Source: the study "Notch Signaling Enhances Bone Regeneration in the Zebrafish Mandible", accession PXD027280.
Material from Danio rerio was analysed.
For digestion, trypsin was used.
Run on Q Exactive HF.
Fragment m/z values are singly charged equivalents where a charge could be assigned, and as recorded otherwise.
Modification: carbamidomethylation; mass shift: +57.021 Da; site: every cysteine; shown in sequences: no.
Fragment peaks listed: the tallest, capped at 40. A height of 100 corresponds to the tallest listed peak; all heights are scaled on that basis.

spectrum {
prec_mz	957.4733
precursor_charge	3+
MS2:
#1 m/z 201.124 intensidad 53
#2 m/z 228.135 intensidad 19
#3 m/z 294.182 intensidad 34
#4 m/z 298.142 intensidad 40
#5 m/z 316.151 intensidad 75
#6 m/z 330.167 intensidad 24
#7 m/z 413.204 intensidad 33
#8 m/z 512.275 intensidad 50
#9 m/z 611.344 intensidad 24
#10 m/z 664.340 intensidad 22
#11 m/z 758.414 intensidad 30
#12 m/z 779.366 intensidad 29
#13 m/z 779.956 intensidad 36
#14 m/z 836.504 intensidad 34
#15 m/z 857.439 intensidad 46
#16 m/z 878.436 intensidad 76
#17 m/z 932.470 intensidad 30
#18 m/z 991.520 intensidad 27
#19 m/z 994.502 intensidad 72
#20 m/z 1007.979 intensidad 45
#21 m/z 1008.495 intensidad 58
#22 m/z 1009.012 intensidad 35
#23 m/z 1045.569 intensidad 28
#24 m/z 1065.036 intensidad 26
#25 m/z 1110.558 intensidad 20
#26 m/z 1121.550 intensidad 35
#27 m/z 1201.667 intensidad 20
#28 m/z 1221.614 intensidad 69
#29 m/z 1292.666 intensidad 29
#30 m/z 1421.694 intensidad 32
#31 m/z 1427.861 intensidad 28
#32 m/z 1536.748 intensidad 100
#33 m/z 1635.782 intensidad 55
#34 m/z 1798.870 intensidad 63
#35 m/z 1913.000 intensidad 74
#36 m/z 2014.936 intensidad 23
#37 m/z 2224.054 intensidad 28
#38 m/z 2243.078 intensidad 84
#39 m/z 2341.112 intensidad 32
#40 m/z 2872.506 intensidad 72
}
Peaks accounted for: 294.18 y2 +FK | 857.44 y7 | 994.50 y8 +H | 1221.61 y10 +NL | 1292.67 y11 +A | 1421.69 y12 +E | 1536.75 y13 +D | 1635.78 y14 +V | 1798.87 y15 +Y | 2014.94 y17 +SE | 1007.98 y17 2+ | 1121.55 y19 2+ +NL | 2341.11 y20 +V | 201.12 b2 +VT | 316.15 b3 +D | 2224.05 y19-H2O | 298.14 b3-H2O | 512.28 b5-H2O | 611.34 b6-H2O | 228.14 int. NL | 330.17 int. TDL
Sequence: VTDLTVNLSEYVDEANLHTFESVFK (secure, 99%)
Formula: C129H196N30O44 | Theoretical neutral mass: 2869.4022 Da | Intensity explained: 55% | Backbone bonds with an ion: 14 of 24 | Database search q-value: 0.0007 | Protein: Proteasome inhibitor PI31 subunit (psmf1, A0A0R4II16) | Residues: 101-125